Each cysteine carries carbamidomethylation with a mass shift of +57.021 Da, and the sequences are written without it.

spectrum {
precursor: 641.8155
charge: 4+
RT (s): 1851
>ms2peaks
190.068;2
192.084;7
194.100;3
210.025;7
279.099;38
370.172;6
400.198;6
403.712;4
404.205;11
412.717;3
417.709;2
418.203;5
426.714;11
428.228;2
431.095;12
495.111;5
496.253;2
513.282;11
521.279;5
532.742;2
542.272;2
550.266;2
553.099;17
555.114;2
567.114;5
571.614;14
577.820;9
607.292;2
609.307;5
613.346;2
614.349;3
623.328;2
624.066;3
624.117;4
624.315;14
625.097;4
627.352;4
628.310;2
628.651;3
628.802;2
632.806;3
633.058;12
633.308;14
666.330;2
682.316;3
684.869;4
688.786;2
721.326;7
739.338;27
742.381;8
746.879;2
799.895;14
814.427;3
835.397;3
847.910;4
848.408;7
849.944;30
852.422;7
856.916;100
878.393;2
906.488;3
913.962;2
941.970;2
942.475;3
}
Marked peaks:
ion	m/z
y8	942.475
y9(2+) +V	521.279
y10(2+) +I	577.820
y11(2+) +V	627.352
y12(2+) +D	684.869
y13(2+) +D	742.381
y14(2+) +D	799.895
y15(2+) +N	856.916
y15(3+)	571.614
y16(3+) +I	609.307
y17(2+) +G	941.970
y17(3+)	628.310
y18(3+) +N	666.330
b6	682.316
b7 +G	739.338
b7(2+)	370.172
b8 +I	852.422
b8(2+)	426.714
y15-H2O(2+)	847.910
y15-NH3(2+)	848.408
b5-H2O	550.266
b7-H2O	721.326
b8-NH3	835.397
b8-H2O(2+)	417.709
b8-NH3(2+)	418.203
ID: HIESTNGINDDDVIVTHDAVRPF
Assignment confidence: 0.99
PTMs: none
Molecular formula: C110H170N32O39
Precursor mass error: +1.0 ppm
Matched intensity: 50%
Cleavages seen: 11 of 22
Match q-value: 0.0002
From protein: Ribitol-5-phosphate cytidylyltransferase 1 (tarI1, Q99WW8)
Protein positions: 94-116
Species: Staphylococcus aureus
Precursor neutral mass: 2563.233 Da

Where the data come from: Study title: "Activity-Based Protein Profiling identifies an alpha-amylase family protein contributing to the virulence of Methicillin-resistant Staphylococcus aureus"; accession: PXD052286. The sample derives from Staphylococcus aureus. Sample details: strain: USA300 JE2; material: cells; medium: tryptic soy agar with 100 mM MgCl2; time: 24 h growth; extract: streptavidin enrichment of probe-labelled proteins. For digestion, trypsin was used. The fragmentation method was CID, and the measurements were made on LTQ Orbitrap.